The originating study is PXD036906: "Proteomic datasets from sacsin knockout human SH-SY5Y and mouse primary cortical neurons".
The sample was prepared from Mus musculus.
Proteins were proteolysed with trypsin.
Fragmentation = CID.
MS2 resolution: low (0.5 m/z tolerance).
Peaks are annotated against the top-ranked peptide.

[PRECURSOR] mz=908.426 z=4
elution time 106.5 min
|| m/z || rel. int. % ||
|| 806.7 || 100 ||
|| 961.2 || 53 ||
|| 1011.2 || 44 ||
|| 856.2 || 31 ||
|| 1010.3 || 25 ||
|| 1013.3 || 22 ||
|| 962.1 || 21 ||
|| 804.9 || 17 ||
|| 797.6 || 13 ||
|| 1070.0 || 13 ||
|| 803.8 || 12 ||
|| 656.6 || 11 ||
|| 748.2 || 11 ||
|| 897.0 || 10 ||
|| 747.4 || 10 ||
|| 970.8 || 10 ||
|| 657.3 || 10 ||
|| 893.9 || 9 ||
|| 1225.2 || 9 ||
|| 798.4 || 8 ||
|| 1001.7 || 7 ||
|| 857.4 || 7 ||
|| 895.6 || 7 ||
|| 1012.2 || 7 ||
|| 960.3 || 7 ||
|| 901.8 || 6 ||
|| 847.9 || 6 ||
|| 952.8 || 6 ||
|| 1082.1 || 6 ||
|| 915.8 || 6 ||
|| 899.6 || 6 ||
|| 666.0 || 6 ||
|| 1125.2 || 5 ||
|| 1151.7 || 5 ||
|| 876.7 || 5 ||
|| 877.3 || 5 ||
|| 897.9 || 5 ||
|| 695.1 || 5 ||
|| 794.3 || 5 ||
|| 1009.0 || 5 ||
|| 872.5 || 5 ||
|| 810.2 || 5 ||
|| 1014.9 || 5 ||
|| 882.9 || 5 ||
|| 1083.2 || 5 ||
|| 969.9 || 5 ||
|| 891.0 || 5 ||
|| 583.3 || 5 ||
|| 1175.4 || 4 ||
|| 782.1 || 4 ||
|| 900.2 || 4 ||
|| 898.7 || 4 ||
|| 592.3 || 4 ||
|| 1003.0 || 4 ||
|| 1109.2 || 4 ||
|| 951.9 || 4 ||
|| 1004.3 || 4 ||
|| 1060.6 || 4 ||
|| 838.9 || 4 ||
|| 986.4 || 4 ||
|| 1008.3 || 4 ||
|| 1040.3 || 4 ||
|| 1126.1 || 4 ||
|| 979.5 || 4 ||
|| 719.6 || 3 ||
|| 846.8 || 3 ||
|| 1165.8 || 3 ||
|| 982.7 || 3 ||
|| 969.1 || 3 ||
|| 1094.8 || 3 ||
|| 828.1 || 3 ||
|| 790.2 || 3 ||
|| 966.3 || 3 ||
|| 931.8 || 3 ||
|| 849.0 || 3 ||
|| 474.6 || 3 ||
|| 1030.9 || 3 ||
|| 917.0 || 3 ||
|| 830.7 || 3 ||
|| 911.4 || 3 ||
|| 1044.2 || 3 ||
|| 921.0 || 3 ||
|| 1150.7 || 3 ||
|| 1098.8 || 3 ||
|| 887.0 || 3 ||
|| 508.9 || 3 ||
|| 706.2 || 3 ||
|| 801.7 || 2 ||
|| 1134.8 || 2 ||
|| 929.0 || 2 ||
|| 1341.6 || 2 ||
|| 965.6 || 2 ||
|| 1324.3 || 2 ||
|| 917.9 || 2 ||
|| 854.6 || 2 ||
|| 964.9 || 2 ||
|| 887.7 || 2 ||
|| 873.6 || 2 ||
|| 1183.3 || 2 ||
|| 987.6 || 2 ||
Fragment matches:
mz,ion
1010.3,y8
806.7,y13^2+
856.2,y14^2+ +V
1013.3,y17^2+ +SNI
747.4,b11^2+
961.2,b15^2+
First choice: [TMT6plex]-FSSEAMAETFYLSNIVPQNFDNNSGYWNR
Estimated probability: 90%
Modified residues: a TMT 6/10/11-plex tag on the N-terminus
Matched intensity: 32%
Bonds covered: 5 of 28
Organism: Mus musculus
Order taken from the database: F1-Y11, S13-I15, P17-D21, N22-R29